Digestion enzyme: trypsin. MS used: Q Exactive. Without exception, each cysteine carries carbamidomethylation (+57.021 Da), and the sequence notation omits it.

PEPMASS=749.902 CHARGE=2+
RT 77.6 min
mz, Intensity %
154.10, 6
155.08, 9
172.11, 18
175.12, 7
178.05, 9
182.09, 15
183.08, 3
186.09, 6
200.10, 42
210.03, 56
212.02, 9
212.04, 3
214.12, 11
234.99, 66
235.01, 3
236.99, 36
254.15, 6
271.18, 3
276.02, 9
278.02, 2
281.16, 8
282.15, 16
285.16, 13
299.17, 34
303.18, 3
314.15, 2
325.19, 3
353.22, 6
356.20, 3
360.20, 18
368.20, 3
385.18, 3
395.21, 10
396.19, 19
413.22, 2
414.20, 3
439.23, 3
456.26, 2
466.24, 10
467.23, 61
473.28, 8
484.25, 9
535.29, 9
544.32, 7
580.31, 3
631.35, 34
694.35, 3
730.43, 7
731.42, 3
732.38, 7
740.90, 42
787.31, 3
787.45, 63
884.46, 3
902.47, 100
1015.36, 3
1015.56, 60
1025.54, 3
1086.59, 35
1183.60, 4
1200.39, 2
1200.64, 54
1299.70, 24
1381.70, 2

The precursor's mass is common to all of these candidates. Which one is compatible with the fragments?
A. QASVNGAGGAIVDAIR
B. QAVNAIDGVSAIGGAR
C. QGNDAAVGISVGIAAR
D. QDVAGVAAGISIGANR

B: QAVNAIDGVSAIGGAR. A count of matched b and y ions gives 4 for A, 17 for B, 2 for C and 5 for D.

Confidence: 0.99
What each peak is: {"a2": 172.11, "y1": 175.12, "b2-H2O": 182.09, "b2-NH3": 183.08, "int NA": 186.09, "b2": 200.10, "int VN": 214.12, "a3": 271.18, "b3-H2O": 281.16, "b3-NH3": 282.15, "int AVN": 285.16, "b3": 299.17, "y3": 303.18, "int AVNA": 356.20, "y4": 360.20, "b4-H2O": 395.21, "b4-NH3": 396.19, "b4": 413.22, "y5-NH3": 456.26, "b5-H2O": 466.24, "b5-NH3": 467.23, "y5": 473.28, "b5": 484.25, "y12-NH3^2+": 535.29, "y6": 544.32, "b6-NH3": 580.31, "y7": 631.35, "b7-H2O": 694.35, "y8": 730.43, "parent-H2O^2+": 740.90, "y9": 787.45, "y10-H2O": 884.46, "y10": 902.47, "y11": 1015.56, "y12": 1086.59, "y13-NH3": 1183.60, "y13": 1200.64, "y14": 1299.70}